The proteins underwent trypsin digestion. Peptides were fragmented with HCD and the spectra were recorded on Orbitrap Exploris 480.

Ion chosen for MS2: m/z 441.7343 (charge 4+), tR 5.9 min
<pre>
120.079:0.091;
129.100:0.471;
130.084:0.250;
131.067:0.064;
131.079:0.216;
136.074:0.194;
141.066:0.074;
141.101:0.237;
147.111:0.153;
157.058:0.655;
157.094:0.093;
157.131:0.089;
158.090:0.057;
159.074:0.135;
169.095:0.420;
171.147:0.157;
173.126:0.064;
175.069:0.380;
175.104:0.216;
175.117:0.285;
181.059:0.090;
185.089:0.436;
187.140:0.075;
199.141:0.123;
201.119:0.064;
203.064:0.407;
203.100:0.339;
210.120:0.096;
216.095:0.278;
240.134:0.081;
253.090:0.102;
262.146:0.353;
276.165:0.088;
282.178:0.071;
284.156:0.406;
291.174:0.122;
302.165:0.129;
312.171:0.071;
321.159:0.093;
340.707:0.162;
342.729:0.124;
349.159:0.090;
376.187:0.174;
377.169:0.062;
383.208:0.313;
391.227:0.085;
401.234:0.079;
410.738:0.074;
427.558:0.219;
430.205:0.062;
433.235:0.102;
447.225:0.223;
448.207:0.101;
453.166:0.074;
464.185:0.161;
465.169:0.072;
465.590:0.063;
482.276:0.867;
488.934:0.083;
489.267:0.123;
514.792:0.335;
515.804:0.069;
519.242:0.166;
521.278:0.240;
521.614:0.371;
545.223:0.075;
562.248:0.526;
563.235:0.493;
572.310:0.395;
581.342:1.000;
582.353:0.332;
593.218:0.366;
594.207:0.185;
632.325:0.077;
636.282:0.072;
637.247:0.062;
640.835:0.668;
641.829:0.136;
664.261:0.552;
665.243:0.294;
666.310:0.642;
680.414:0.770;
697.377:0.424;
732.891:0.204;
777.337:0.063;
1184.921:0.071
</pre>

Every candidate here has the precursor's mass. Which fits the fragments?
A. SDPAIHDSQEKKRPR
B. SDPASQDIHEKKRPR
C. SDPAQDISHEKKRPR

A: SDPAIHDSQEKKRPR. Counting the matched b and y ions gives 10 for A, 6 for B and 6 for C.

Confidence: 0.99
Ion assignments: 640.835 = y10(2+), 697.377 = y11(2+), 203.064 = b2, 572.310 = y9(2+), 175.069 = a2, 521.614 = y13(3+) 13C, 514.792 = y8(2+), 175.117 = y1, 521.278 = y13(3+), 427.558 = y10(3+), 732.891 = y12(2+), 342.729 = y5(2+), 489.267 = y12(3+) 13C, 488.934 = y12(3+), 632.325 = y10-NH3(2+), 158.090 = y1-NH3